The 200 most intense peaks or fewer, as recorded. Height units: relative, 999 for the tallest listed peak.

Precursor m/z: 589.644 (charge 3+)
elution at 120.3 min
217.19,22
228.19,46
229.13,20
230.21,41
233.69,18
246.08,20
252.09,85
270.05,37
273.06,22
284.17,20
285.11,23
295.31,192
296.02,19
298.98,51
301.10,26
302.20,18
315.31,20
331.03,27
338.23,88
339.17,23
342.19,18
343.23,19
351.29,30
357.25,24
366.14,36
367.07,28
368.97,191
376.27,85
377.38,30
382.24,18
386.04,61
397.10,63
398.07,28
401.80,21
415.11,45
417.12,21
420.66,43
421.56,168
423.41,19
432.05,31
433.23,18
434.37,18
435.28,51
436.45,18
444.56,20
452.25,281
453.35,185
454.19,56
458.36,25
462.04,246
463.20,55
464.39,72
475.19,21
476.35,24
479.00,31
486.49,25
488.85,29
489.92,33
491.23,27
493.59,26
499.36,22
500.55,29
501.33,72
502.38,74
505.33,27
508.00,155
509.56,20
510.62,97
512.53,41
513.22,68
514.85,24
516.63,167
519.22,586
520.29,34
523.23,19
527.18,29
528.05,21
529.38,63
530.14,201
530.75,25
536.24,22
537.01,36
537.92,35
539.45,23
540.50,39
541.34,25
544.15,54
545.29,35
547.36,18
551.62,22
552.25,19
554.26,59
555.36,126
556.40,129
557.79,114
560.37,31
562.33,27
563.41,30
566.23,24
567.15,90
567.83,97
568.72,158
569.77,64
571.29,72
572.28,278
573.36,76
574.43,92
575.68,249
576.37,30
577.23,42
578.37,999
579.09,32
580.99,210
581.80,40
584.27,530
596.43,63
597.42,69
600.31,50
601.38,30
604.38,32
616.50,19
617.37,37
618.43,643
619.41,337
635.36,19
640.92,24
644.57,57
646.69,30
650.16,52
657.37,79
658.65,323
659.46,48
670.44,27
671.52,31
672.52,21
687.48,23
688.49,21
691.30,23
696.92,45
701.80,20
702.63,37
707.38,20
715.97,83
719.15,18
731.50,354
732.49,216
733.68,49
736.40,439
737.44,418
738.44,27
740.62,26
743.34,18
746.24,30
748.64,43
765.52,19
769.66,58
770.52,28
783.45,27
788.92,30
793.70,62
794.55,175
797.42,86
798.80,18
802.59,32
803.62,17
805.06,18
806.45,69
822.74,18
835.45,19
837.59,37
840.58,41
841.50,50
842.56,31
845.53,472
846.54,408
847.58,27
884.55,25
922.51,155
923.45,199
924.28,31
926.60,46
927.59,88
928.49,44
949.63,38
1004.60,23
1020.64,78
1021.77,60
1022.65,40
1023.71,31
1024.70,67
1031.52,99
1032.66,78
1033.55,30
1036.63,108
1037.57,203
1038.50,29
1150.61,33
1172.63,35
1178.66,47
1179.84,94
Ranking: {"[TMT6plex]-TSTVINWFHNYR": "99%"}
Mods: a TMT 6/10/11-plex tag on the N-terminus
Formula: C79[13C]4H120N21[15N]O21
Monoisotopic mass: 1765.9103 Da
Cleavages seen: 7 of 11
From protein: Homeobox protein cut-like 1 (CUX1, P39880)
Taxon: Homo sapiens
Observed mass: 1765.910 Da
Marked peaks: 295.31 is y4++; 338.23 is y2; 368.97 is y5++; 452.25 is y3; 462.04 is y6++; 516.63 is b7++; 519.22 is y7++ or b3; 572.28 is y4-NH3; 573.36 is y4-NH3 13C; 575.68 is y8++; 580.99 is b8-H2O++; 618.43 is b4; 619.41 is b4 13C; 658.65 is b9++; 731.50 is b5; 732.49 is b5 13C; 736.40 is y5; 845.53 is b6; 922.51 is y6; 1031.52 is b7; 1032.66 is b7 13C; 1036.63 is y7; 1178.66 is b8

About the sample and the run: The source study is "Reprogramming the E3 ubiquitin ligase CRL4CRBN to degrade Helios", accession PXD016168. The sample under study is from Homo sapiens. Sample details: run type: fraction series; strain: Jurkat; material: cells; health: T-cell acute lymphoblastic leukemia cell line; time: 4 hours; tmt channels: vehicle (DMSO) x3, ALV1 1 µM, ALV2 1 µM; fraction: 16. Protease for the digest: trypsin. Fragment spectra were generated by CID and measured on Orbitrap Fusion Lumos. Expect fragment mass errors of up to 0.5 m/z.